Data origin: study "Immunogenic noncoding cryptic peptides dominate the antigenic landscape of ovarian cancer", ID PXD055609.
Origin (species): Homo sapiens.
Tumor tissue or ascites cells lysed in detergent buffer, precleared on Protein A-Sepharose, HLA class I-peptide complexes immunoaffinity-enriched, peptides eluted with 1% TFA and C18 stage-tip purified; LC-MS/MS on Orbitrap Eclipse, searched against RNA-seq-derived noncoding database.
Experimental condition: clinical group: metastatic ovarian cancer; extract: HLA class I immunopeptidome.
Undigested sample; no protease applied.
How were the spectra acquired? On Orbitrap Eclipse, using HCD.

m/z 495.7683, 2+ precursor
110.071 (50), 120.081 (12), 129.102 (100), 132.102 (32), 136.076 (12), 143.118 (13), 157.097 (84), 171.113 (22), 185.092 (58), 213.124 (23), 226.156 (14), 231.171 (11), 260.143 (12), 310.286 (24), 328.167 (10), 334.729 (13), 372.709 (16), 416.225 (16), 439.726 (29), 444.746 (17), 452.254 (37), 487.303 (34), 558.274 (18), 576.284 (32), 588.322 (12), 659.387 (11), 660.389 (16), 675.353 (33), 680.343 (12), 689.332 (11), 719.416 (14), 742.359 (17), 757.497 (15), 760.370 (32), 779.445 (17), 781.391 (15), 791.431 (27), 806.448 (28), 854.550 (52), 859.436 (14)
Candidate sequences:
- SPSGTMKAVL	99%
Precursor mass error: +0.5 ppm
Share of listed intensity explained: 33%
Backbone bonds with an ion: 6 of 9
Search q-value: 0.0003
From protein: Acylamino-acid-releasing enzyme (APEH, P13798)
Peak assignments: a2 (157.097) | b2 (185.092) | y9^2 (452.254) | b8 (760.370) | y1 (132.102) | y8 (806.448) | b8-H2O (742.359) | b9 (859.436) | y7 (719.416) | b7 (689.332) | y2 (231.171)